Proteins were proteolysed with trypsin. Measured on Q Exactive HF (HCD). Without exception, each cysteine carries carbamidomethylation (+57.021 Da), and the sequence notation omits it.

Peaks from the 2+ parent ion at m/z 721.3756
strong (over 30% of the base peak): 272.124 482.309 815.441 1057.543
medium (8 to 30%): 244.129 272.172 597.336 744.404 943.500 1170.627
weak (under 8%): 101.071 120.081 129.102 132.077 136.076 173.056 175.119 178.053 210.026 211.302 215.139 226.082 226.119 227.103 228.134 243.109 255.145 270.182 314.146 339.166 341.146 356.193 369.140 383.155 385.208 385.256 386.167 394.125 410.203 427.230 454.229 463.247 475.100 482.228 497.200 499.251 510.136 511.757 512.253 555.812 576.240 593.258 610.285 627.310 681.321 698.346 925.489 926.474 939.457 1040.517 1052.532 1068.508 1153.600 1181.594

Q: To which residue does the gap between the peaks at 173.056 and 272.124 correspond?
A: The step is 99.068; valine (V) has residue mass 99.068 and matches it.

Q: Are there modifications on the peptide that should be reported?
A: No, nothing to report.

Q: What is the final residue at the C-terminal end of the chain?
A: R = arginine.

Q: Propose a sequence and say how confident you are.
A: DGVLNQAFDPLPR
Conf.: firm
Could also be: none in contention

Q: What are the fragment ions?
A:
imm(Q) 101.071
imm(F) 120.081
b2 173.056
y1 175.119
int. LN 228.134
int. NQ 243.109
a3 244.129
y2-NH3 255.145
int. GVL 270.182
b3 272.124
y2 272.172
int. NQA 314.146
int. LNQ 356.193
b4 385.208
y3 385.256
int. LNQA 427.230
y8-H2O++ 463.247
b5-NH3 482.228
y4 482.309
b5 499.251
y5 597.336
b6-NH3 610.285
b6 627.310
b7-NH3 681.321
b7 698.346
y6 744.404
y7 815.441
y8-H2O 925.489
y8-NH3 926.474
y8 943.500
y9-NH3 1040.517
y9 1057.543
y10-NH3 1153.600
y10 1170.627

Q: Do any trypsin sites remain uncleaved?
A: Zero missed sites.

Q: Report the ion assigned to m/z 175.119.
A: m/z 175.119 is identified as y1, representing the last residue (R), charge 1+.

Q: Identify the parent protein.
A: General secretion pathway protein E (gspE, Q55155), residues 268 to 280.